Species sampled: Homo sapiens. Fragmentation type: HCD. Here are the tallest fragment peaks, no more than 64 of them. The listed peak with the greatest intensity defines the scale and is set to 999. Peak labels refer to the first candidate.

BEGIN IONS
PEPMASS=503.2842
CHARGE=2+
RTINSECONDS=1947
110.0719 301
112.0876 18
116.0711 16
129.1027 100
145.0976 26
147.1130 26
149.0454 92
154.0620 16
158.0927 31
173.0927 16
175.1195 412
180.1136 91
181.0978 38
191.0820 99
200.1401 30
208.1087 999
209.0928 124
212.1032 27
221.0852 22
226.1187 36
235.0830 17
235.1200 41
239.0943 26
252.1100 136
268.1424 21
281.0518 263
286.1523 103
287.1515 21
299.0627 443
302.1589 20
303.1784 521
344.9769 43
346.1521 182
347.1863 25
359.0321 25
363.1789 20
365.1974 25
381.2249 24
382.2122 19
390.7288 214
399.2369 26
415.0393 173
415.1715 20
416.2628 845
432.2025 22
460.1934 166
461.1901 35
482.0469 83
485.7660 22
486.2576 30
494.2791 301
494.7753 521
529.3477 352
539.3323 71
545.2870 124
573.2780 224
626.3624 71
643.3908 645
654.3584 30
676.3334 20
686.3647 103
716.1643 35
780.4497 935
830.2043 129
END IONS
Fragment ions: 175.1195 y1; 303.1784 y2; 416.2628 y3; 529.3477 y4; 643.3908 y5; 780.4497 y6; 390.7288 y6++; 226.1187 b2; 363.1789 b3; 158.0927 y1-NH3; 286.1523 y2-NH3; 399.2369 y3-NH3; 626.3624 y5-NH3; 382.2122 y6-NH3++; 208.1087 b2-H2O; 209.0928 b2-NH3; 346.1521 b3-NH3; 460.1934 b4-NH3; 573.2780 b5-NH3; 686.3647 b6-NH3; 494.2791 parent-H2O++; 494.7753 parent-NH3++; 235.1200 internal PH; 252.1100 internal HN; 365.1974 internal HNI; 110.0719 imm H; 112.0876 imm R-NH3
Ranking:
1. QPHNILQR, firm, 99%
Matched intensity: 76%; Source protein: Nuclear receptor-interacting protein 3 (NRIP3, Q9NQ35); Residues: 59-66; Protein's organism: Homo sapiens; Observed mass: 1004.554 Da